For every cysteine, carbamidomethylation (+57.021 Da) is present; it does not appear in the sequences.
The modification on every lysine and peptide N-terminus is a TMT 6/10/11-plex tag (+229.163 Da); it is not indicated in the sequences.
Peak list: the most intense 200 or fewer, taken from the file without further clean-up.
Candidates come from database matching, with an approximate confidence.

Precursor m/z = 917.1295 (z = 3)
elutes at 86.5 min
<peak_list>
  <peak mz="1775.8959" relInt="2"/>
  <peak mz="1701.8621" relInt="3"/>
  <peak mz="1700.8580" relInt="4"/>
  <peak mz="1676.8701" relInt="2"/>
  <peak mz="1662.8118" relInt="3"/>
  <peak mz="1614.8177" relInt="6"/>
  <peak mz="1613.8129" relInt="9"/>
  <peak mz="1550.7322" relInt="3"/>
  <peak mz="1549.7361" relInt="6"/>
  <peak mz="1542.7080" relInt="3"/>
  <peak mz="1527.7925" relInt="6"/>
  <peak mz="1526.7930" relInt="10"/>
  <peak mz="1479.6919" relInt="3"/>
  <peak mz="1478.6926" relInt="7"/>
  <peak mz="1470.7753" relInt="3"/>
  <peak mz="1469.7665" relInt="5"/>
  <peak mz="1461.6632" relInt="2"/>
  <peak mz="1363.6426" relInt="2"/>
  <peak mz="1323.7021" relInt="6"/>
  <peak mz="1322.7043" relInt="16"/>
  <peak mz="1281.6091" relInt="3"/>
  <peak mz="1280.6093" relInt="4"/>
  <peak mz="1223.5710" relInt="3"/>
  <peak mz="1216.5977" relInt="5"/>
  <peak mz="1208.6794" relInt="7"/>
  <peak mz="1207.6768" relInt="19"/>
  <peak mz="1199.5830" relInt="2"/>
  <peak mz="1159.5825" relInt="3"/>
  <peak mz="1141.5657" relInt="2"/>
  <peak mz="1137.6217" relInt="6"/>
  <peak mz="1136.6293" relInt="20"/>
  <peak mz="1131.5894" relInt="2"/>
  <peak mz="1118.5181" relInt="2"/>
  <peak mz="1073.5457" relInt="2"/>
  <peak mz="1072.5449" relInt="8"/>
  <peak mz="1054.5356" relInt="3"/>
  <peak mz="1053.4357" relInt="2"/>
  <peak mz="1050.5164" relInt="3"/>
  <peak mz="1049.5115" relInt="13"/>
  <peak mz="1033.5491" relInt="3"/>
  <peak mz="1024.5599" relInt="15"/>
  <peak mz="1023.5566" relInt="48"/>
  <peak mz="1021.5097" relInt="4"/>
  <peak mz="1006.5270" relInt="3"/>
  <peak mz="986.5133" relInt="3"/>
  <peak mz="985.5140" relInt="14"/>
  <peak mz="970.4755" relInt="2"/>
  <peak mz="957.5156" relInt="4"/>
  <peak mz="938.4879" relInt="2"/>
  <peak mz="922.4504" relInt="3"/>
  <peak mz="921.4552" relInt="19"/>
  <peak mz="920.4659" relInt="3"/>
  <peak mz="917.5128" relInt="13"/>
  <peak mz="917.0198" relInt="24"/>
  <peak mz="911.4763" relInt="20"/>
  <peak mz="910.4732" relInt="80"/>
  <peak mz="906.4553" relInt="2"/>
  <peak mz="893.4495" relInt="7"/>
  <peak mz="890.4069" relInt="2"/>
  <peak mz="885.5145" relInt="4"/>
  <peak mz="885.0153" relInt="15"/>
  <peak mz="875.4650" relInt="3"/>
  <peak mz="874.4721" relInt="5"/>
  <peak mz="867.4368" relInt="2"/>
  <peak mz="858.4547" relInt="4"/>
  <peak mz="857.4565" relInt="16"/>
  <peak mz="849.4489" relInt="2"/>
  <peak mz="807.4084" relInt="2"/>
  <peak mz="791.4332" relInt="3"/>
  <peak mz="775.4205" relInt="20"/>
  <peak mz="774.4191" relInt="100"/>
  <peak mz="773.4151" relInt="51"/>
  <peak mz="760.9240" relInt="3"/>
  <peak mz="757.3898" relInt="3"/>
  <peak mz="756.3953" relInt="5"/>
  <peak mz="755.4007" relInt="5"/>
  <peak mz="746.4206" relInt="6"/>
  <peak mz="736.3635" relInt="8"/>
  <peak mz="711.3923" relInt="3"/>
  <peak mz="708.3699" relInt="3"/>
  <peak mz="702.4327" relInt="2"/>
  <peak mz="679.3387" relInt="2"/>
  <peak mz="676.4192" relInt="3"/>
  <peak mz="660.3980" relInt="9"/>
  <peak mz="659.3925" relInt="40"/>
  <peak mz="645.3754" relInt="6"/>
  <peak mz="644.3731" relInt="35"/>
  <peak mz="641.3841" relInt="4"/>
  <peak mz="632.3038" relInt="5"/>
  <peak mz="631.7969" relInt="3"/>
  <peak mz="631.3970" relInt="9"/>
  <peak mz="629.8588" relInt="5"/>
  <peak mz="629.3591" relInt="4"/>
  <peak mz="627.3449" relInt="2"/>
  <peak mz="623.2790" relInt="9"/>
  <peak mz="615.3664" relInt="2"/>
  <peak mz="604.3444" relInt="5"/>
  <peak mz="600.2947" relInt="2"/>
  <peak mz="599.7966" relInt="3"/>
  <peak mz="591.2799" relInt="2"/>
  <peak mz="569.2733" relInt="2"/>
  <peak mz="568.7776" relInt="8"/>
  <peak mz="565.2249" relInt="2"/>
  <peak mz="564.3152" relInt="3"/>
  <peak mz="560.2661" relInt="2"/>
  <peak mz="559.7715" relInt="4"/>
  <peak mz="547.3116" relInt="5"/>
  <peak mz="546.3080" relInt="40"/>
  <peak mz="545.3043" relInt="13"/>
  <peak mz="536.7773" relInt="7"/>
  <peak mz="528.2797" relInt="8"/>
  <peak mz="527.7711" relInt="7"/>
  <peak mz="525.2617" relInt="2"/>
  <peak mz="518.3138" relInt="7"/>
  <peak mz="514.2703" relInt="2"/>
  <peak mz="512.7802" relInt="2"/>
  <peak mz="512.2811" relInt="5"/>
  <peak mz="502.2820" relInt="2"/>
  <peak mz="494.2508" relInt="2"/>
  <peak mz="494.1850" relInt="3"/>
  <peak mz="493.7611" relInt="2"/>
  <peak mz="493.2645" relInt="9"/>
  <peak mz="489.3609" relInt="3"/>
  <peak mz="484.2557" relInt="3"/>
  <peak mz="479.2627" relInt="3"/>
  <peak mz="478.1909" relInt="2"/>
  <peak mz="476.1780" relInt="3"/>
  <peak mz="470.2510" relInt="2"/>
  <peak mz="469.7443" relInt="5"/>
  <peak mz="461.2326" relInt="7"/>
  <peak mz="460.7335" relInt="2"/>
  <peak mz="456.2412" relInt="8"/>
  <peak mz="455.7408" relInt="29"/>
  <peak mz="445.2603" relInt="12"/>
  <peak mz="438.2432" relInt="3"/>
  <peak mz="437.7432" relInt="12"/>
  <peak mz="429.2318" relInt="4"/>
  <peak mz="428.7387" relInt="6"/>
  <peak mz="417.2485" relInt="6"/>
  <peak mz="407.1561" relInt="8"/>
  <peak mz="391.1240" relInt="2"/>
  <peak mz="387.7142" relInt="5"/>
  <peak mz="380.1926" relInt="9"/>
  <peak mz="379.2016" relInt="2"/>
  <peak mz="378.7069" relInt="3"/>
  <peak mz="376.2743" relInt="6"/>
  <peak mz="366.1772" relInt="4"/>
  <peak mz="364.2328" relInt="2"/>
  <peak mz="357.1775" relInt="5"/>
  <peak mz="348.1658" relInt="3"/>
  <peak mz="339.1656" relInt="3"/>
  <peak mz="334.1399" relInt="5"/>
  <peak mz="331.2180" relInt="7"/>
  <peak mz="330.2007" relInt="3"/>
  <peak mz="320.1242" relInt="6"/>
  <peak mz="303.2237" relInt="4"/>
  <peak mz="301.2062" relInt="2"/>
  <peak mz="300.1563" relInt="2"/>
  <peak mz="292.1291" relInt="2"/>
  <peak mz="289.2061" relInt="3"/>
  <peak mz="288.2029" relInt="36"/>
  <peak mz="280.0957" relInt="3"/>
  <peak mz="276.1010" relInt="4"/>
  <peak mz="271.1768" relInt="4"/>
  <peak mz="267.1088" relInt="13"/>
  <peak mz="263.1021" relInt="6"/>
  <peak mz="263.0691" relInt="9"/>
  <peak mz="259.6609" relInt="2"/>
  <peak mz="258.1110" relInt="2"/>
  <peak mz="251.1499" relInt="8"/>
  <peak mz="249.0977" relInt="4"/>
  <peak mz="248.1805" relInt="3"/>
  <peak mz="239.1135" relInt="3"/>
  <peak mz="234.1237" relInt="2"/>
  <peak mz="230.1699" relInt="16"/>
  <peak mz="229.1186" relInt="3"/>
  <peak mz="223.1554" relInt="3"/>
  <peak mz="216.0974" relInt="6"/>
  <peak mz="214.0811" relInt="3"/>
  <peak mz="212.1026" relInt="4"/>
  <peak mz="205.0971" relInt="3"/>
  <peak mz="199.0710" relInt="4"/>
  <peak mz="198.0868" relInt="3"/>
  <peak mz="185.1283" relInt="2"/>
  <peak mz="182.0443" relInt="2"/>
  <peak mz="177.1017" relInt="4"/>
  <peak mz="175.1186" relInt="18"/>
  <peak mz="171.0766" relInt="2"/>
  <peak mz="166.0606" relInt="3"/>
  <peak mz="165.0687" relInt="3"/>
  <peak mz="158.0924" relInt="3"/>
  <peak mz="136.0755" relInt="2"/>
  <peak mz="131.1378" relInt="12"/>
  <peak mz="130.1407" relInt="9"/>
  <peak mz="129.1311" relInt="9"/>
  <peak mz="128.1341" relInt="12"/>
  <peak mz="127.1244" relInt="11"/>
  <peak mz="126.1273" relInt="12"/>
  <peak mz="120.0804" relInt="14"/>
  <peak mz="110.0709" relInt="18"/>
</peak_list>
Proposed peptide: TNTLDM(+15.99)QSSGFDALLHEVQEIR (confidence 0.99)
Calculated monoisotopic mass: 2748.3591 Da
Share of listed intensity explained: 75%
Cleavages seen: 20 of 21
Protein: Transmembrane and coiled-coil domains protein 1 (Tmcc1, Q69ZZ6)
Organism: Mus musculus
Measured neutral mass: 2748.367 Da
Order not fixed by the main ion series: A13-L14
Explained peaks:
110.0709  H immonium
120.0804  F immonium
126.1273  tag reporter
127.1244  tag reporter
128.1341  tag reporter
129.1311  tag reporter
130.1407  tag reporter
131.1378  tag reporter
158.0924  y1-NH3
175.1186  y1
177.1017  int. GF-CO
185.1283  int. AL
198.0868  int. NT-H2O
205.0971  int. GF
216.0974  int. NT
223.1554  int. LH-CO
229.1186  int. LD
230.1699  tag ion
239.1135  int. HE-CO
249.0977  int. HE-H2O
251.1499  int. LH
263.0691  int. DM(+15.99)
263.1021  int. FD
267.1088  int. HE
271.1768  y2-NH3
276.1010  int. M(+15.99)Q
288.2029  y2
289.2061  y2 isotope
292.1291  int. SGF
300.1563  int. DAL
303.2237  a1
320.1242  int. GFD
331.2180  b1
334.1399  int. FDA
339.1656  int. EVQ-H2O
348.1658  int. HEV-H2O
357.1775  int. EVQ
364.2328  int. LLH
366.1772  int. HEV
380.1926  int. LHE
407.1561  int. SGFD
417.2485  y3
445.2603  b2
455.7408  y7^2+
456.2412  y7^2+ isotope
479.2627  int. LHEV
512.2811  y8^2+
512.7802  y8^2+ isotope
518.3138  a3
528.2797  y4-NH3
545.3043  y4
546.3080  b3
547.3116  b3 isotope
604.3444  y10^2+
627.3449  y5-NH3
631.3970  a4
641.3841  b4-H2O
644.3731  y5
645.3754  y5 isotope
659.3925  b4
660.3980  b4 isotope
746.4206  a5
755.4007  y6-H2O
773.4151  y6
774.4191  b5
775.4205  b5 isotope
857.4565  b6-CH4SO
858.4547  b6-CH4SO isotope
893.4495  y7-NH3
906.4553  y16-NH3^2+
910.4732  y7
911.4763  y7 isotope
921.4552  b6
922.4504  b6 isotope
985.5140  b7-CH4SO
986.5133  b7-CH4SO isotope
1006.5270  y8-NH3
1023.5566  y8
1024.5599  y8 isotope
1049.5115  b7
1050.5164  b7 isotope
1072.5449  b8-CH4SO
1073.5457  b8-CH4SO isotope
1159.5825  b9-CH4SO
1207.6768  y10
1208.6794  y10 isotope
1216.5977  b10-CH4SO
1223.5710  b9
1280.6093  b10
1281.6091  b10 isotope
1322.7043  y11
1323.7021  y11 isotope
1469.7665  y12
1470.7753  y12 isotope
1478.6926  b12-CH4SO
1479.6919  b12-CH4SO isotope
1526.7930  y13
1527.7925  y13 isotope
1549.7361  b13-CH4SO
1550.7322  b13-CH4SO isotope
1613.8129  y14
1614.8177  y14 isotope
1662.8118  b14-CH4SO
1700.8580  y15
1701.8621  y15 isotope
1775.8959  b15-CH4SO

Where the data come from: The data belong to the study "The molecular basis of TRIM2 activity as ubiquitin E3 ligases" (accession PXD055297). The study's record names Homo sapiens and Mus musculus. The digestion used trypsin. The method of fragmentation was HCD.